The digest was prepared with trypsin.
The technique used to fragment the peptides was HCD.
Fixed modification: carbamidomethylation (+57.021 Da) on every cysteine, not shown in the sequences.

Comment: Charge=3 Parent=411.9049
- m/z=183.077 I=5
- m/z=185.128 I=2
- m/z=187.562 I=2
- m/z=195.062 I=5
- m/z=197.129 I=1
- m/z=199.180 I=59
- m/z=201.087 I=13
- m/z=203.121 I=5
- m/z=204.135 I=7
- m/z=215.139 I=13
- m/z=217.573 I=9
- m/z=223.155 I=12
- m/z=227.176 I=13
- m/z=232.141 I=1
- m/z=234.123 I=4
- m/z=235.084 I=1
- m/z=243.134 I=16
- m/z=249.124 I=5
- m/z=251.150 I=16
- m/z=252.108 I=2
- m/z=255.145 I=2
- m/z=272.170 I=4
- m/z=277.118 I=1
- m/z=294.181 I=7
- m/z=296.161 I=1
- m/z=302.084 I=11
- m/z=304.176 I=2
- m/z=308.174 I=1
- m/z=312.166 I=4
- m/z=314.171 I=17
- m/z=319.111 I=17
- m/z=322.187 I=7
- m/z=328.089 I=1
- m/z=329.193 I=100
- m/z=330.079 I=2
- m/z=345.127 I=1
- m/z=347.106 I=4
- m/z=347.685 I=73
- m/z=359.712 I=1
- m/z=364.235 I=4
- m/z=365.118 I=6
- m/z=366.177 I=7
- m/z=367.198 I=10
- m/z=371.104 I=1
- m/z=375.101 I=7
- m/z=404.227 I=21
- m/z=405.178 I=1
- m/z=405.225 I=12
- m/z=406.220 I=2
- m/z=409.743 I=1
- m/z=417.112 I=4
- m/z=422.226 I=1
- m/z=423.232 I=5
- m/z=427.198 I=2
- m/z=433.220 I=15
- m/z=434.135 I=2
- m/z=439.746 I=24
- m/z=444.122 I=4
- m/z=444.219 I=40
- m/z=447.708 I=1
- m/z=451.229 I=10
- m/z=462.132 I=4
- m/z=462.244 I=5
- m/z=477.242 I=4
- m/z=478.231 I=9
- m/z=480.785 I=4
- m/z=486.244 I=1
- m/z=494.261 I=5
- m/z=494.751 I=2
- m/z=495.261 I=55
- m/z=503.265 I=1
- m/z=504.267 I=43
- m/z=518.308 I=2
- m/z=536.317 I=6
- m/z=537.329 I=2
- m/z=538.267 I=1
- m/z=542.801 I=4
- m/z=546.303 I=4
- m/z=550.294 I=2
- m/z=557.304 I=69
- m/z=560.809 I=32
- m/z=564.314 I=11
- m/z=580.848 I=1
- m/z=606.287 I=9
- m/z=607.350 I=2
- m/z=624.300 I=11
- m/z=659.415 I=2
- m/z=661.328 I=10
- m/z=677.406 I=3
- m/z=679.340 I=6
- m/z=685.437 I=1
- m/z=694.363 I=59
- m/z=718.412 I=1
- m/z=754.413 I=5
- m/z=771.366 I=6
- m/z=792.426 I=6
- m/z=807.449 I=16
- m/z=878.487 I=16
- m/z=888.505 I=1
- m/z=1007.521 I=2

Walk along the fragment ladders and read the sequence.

The precursor at m/z 411.9049 with charge 3+ has a neutral mass of 1232.693 Da.

For the y series, read from the C-terminus and start from water plus a proton (19.018):
y2 272.170: +253.152 = perhaps P + R (order unknown)
y3 329.193: +57.023 = G
y4 444.219: +115.026 = D
y5 557.304: +113.085 = L/I
y6 694.363: +137.059 = H
y7 807.449: +113.086 = L/I
y8 878.487: +71.038 = A
y9 1007.521: +129.034 = a mass that would fit E
Going from the last y ion to the whole peptide (MH+): 226.18 = a mass that would fit L/I + L/I

The steps fix [226.18][129.034]ALHLDG[253.152], where a mass stands for residues that they leave open. L is written for L/I.

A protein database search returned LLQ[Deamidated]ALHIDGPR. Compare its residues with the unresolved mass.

Gap 226.18 -> LL (226.168)
Gap 129.034 -> Q[Deamidated] (129.043)
Gap 253.152 -> PR (253.154)
Peptide mass: 1232.688 Da (calculated).

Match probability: 99%
Interpreted peaks: [(185.128, "internal AL"), (199.180, "a2"), (201.087, "internal Q[Deamidated]A"), (215.139, "internal LQ[Deamidated]-CO"), (223.155, "internal LH-CO"), (227.176, "b2"), (243.134, "internal LQ[Deamidated]"), (251.150, "internal LH"), (255.145, "y2-NH3"), (272.170, "y2"), (312.166, "y3-NH3"), (314.171, "internal LQ[Deamidated]A"), (322.187, "internal ALH"), (329.193, "y3"), (347.685, "y6²⁺"), (364.235, "internal LHI"), (366.177, "internal HID"), (404.227, "y7²⁺"), (427.198, "y4-NH3"), (439.746, "y8²⁺"), (444.219, "y4"), (451.229, "internal Q[Deamidated]ALH"), (495.261, "y9-H2O²⁺"), (504.267, "y9²⁺"), (557.304, "y5"), (560.809, "y10²⁺"), (694.363, "y6"), (807.449, "y7"), (878.487, "y8"), (1007.521, "y9")]